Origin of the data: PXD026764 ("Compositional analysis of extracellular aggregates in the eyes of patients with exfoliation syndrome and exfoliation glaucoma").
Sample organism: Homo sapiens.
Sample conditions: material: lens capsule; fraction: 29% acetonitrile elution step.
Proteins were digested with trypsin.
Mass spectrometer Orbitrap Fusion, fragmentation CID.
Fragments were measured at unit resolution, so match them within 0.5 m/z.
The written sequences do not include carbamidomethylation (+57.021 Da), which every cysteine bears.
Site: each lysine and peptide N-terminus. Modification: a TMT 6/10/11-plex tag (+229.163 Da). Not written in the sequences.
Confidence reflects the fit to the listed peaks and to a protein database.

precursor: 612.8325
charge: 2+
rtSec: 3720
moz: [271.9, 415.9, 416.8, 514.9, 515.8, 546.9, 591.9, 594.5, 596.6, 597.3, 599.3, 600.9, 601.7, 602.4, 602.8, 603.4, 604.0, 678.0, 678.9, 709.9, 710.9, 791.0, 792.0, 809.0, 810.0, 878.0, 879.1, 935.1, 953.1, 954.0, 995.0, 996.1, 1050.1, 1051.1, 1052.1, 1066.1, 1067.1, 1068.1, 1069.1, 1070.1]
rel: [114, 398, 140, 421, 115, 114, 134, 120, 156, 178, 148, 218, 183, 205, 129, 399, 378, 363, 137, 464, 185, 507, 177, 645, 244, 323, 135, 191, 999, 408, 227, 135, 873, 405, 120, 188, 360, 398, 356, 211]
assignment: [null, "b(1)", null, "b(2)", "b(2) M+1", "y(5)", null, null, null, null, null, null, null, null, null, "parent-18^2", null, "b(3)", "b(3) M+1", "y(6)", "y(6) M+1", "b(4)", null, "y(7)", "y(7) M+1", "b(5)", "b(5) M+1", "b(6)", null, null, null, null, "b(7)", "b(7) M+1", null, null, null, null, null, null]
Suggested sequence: WVYLSGN[+0.9840]R
Confidence in the match: 0.90
Modifications: deamidation on N7
Chemical formula: C54[13C]4H86N13[15N]O15
Precursor error: +0.2 ppm
Backbone bonds with an ion: 7 of 7
Protein match: Chondroadherin-like protein (CHADL, Q6NUI6)
Residues: 549-556
Order taken from the database: none